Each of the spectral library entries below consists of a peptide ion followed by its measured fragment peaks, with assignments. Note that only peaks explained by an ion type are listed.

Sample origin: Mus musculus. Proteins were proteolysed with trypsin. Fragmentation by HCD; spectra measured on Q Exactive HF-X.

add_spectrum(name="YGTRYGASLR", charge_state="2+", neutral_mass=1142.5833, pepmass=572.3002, mass_to_charge=[175.119, 86.097, 563.788, 136.076, 666.359, 563.293, 158.092, 503.292, 112.087, 963.490, 769.366, 856.389, 221.091, 969.479, 193.097, 129.113, 271.176, 461.213], y=[100.0, 89.6, 62.7, 47.7, 27.7, 22.2, 19.3, 18.0, 16.3, 14.3, 12.7, 12.4, 10.4, 9.7, 8.8, 8.4, 8.4, 8.2], ion=["y1", "immonium L/I", "precursor-NH3 2+", "immonium Y", "y6", "precursor-H2O 2+", "y1-NH3", "y5", "immonium R-NH3", "y9-NH3", "b7", "b8", "b2", "b9", "a2", "immonium R", "y2-NH3", "b4-NH3"])
Conf.: 99%

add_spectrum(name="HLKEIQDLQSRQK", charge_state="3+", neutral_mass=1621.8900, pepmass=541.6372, mass_to_charge=[147.113, 129.102, 130.086, 646.364, 686.879, 223.155, 251.150, 432.731, 874.469, 518.311, 856.453, 258.145, 629.334, 380.229, 759.444], y=[100.0, 92.4, 69.9, 41.1, 39.6, 33.1, 33.0, 24.8, 22.0, 21.9, 15.1, 14.2, 14.0, 13.9, 13.8], ion=["y1", "y1-H2O", "y1-NH3", "y5", "y11 2+", "a2", "b2", "b7 2+", "y7", "y4", "y7-H2O", "y2-NH3", "y5-NH3", "y6 2+", "y6"])
Conf.: 99%

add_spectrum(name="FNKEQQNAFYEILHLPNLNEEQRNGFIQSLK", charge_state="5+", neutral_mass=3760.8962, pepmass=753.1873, mass_to_charge=[943.991, 1000.533, 1069.060, 885.806, 934.824, 831.444, 293.113, 1125.605, 960.459, 480.731, 364.233, 436.698, 775.384, 996.518, 262.118, 788.429, 713.042, 958.506, 472.219, 781.899, 647.314, 445.211, 838.445, 440.178, 347.228, 943.425, 519.257, 1090.492, 406.197, 595.837, 660.352, 630.289, 493.274], y=[100.0, 32.6, 28.4, 28.1, 21.9, 14.5, 13.3, 13.1, 11.3, 10.2, 9.7, 9.7, 9.5, 8.7, 8.6, 8.5, 8.4, 8.2, 8.0, 7.8, 7.7, 6.9, 6.7, 6.5, 6.2, 6.2, 6.1, 5.7, 5.6, 5.4, 4.9, 4.8, 4.8], ion=["y16 2+", "y17 2+", "y18 2+", "y22 3+", "y23 3+", "y21 3+", "int. YE", "y19 2+", "b8", "b8 2+", "int. ILH", "b7-NH3 2+", "b6", "y25 3+", "b2", "y20 3+", "y18 3+", "y24 3+", "b8-NH3 2+", "y13 2+", "b5", "b7 2+", "y14 2+", "int. FYE", "y3", "b8-NH3", "b4", "b9-NH3", "int. YEI", "y10 2+", "y11 2+", "b5-NH3", "int. EILH"])
Conf.: 99%

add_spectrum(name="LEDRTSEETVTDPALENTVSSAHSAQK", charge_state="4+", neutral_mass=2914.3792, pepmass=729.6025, mass_to_charge=[770.390, 815.399, 1061.473, 960.424, 1043.460, 1258.611, 1129.558, 514.266, 914.464, 531.240, 513.931, 522.235, 878.427, 761.885, 831.386, 1160.537, 1376.620, 686.347, 1015.526, 827.910, 215.140, 721.862, 433.242, 1371.685, 411.227, 284.124, 570.305, 761.387, 243.135, 641.341, 201.124, 725.112, 480.716, 819.376, 571.770, 677.350], y=[100.0, 63.5, 58.1, 49.4, 44.2, 37.6, 37.1, 32.8, 29.4, 27.9, 27.6, 25.5, 24.4, 22.9, 22.6, 21.9, 21.7, 21.1, 17.5, 16.8, 16.6, 16.5, 15.2, 13.7, 13.3, 12.5, 11.9, 11.6, 11.4, 11.4, 11.1, 10.4, 8.9, 8.8, 8.4, 8.4], ion=["y15 2+", "y8", "b9", "b8", "b9-H2O", "y12", "y11", "b4", "y9", "b9 2+", "y15 3+", "b9-H2O 2+", "y17 2+", "y15-NH3 2+", "b7", "b10", "b12", "y13 2+", "y10", "y16 2+", "a2", "y14 2+", "y4", "y13", "int. PALE", "int. DPA", "y5", "y15-H2O 2+", "b2", "y6", "int. TV", "precursor-H2O 4+", "b8 2+", "y16-NH3 2+", "b10-H2O 2+", "y13-H2O 2+"])
Conf.: 99%

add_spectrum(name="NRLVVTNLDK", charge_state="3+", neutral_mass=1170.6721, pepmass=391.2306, mass_to_charge=[483.304, 86.097, 384.236, 129.102, 590.313, 147.113, 271.151, 455.308, 84.081, 262.140, 489.266, 130.086, 582.373, 375.224, 394.725, 254.125, 356.239, 689.382, 554.378, 472.243, 329.182], y=[100.0, 85.6, 61.7, 53.0, 47.6, 43.3, 37.0, 30.5, 29.5, 25.3, 23.5, 23.4, 20.4, 19.0, 13.8, 13.0, 9.7, 9.6, 8.9, 8.1, 7.6], ion=["b4", "immonium L/I", "b3", "y1-H2O", "y5", "y1", "b2", "a4", "immonium K-NH3", "y2", "y4", "y1-NH3", "b5", "y3", "y7 2+", "b2-NH3", "a3", "y6", "a5", "y4-NH3", "int. TNL"])
Conf.: 99%